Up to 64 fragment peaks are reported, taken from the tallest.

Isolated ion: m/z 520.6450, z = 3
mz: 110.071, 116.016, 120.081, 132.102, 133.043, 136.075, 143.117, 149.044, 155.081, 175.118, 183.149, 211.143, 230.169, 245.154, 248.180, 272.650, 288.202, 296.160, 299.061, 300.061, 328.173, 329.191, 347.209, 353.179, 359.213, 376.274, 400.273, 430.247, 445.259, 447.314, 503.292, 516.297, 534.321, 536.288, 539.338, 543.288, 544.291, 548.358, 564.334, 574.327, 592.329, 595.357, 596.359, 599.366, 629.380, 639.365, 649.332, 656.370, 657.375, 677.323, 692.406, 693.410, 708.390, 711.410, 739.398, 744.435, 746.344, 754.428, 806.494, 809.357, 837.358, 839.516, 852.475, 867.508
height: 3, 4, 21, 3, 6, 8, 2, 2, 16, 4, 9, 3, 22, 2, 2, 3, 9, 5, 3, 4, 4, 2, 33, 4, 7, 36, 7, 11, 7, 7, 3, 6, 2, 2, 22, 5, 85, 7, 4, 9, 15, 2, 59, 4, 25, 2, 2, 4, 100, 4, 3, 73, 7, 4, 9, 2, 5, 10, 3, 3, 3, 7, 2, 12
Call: (tmt)-EANLPLPGYK(tmt) (prob. 0.99)
Mods: a TMT 6/10/11-plex tag on the N-terminus and a TMT 6/10/11-plex tag on K10
Monoisotopic mass: 1558.9125 Da
Mass error: +0.4 ppm
Share of listed intensity explained: 73%
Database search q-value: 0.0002
Neutral mass: 1558.913 Da
Residues whose order the peaks leave open: none
Peak assignments: 136.075 -> imm. Y | 155.081 -> internal PG | 183.149 -> internal LP-28 | 211.143 -> internal LP | 230.169 -> tag ion | 347.209 -> y4^2 | 359.213 -> b1 | 376.274 -> y1 | 430.247 -> b2 | 516.297 -> a3 | 539.338 -> y2 | 544.291 -> b3 | 596.359 -> y3 | 629.380 -> a4 | 639.365 -> b4-18 | 657.375 -> b4 | 693.410 -> y4 | 754.428 -> b5 | 806.494 -> y5 | 839.516 -> a6 | 867.508 -> b6

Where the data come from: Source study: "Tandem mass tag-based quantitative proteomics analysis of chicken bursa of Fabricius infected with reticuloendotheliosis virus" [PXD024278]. This one is from Gallus gallus. Sample conditions: strain: specific-pathogen-free chicken; material: bursa of Fabricius; fraction: 5. Proteolysis was carried out with trypsin. Fragment spectra were generated by HCD and measured on Q Exactive Plus.